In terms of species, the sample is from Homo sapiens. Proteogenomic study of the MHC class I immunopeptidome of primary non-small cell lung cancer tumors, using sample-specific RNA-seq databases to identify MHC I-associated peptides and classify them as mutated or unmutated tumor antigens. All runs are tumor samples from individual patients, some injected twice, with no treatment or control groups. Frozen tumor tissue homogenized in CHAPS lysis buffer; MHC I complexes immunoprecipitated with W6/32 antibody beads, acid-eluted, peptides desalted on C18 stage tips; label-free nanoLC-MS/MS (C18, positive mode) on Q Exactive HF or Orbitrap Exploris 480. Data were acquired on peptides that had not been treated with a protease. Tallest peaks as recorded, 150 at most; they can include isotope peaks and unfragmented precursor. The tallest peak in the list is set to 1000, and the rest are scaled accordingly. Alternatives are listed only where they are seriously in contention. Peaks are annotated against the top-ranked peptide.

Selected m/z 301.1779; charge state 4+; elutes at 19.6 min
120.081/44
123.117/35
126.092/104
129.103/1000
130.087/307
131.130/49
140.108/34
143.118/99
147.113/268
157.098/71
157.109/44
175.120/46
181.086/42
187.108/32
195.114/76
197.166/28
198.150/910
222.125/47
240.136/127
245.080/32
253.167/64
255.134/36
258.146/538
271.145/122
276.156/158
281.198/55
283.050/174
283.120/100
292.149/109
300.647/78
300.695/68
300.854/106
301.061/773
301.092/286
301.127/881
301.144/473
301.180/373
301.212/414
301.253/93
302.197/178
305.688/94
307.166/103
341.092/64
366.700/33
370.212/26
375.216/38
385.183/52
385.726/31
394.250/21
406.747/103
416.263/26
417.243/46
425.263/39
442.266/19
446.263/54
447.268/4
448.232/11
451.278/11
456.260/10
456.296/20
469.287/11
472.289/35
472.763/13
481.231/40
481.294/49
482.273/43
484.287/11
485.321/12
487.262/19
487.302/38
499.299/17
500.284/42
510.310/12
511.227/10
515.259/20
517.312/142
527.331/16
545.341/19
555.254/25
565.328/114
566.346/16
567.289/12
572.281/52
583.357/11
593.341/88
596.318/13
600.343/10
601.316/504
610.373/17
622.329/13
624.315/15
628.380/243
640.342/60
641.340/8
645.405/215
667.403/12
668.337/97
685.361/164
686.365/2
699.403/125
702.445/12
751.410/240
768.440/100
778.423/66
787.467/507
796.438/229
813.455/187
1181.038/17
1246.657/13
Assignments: 147.113 [y1 +K], 276.156 [y2 +E], 446.263 [y4 +GI], 527.331 [b4], 628.380 [b5 +T], 813.455 [b7 +QG], 129.103 [y1-H2O], 130.087 [y1-NH3], 258.146 [y2-H2O], 510.310 [b4-NH3], 610.373 [b5-H2O], 305.688 [b5-H2O^2], 370.212 [b6-NH3^2], 796.438 [b7-NH3], 301.180 [prec^4], 500.284 [int(LRET)], 515.259 [int(RETQ)], 447.268 [y4+i]
Interpretation: KLRETQGIEK (high, 99%)
Modified residues: none | Molecular formula: C51H92N16O17 | Mass error: -0.1 ppm | Intensity explained: 28% | From protein: Catenin delta-1 (CTNND1, O60716) | Residues: 795-804 | Taxon: Homo sapiens | Measured neutral mass: 1200.682 Da | Stretches of unproven order: K1-E4